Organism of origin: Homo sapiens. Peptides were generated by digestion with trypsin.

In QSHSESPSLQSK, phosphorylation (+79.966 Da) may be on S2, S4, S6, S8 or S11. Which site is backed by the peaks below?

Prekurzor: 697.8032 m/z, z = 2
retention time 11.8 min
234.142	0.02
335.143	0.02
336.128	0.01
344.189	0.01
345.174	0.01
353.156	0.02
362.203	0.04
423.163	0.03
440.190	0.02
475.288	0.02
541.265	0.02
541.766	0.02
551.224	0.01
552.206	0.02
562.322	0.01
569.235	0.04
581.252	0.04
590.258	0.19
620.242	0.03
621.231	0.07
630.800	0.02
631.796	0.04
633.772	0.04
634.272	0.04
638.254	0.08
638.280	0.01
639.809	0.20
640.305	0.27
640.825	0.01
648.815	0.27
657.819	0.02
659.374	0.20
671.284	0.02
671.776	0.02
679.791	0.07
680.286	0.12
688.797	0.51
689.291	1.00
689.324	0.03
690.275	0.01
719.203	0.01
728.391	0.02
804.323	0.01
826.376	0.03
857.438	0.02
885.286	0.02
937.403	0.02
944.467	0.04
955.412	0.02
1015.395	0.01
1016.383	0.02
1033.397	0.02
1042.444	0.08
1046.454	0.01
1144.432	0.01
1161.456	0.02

Placement on S6 fits b4+ at 440.190, b5+ at 569.235 and y7+ at 826.376; placement on S4 does not. Agreement with y5+ at 562.322 and y6+ at 659.374 is found for S6 but not for S8. Putting the modification on S6 matches b5+ at 569.235, y10++ at 590.258 and y9+ at 1042.444; putting it on S2 does not. The modification lies on S6, hence QSHSES(ph)PSLQSK.

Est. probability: 0.99
Fragment matches:
234.142 y2+
362.203 y3+
475.288 y4+
562.322 y5+
659.374 y6+
826.376 y7+
955.412 y8+
1042.444 y9+
590.258 y10++
633.772 y11++
353.156 b3+
440.190 b4+
569.235 b5+
1033.397 b9+
1161.456 b10+
344.189 y3-H2O+
345.174 y3-NH3+
728.391 y7-H3PO4+
857.438 y8-H3PO4+
937.403 y8-H2O+
944.467 y9-H3PO4+
541.265 y10-H3PO4++
581.252 y10-H2O++
335.143 b3-H2O+
336.128 b3-NH3+
423.163 b4-NH3+
551.224 b5-H2O+
552.206 b5-NH3+
638.254 b6-H3PO4+
719.203 b6-NH3+
1015.395 b9-H2O+
1016.383 b9-NH3+
1144.432 b10-NH3+
648.815 precursor-H3PO4++
688.797 precursor-H2O++
689.291 precursor-NH3++
541.766 y10-H3PO4++ isotope
634.272 y11++ isotope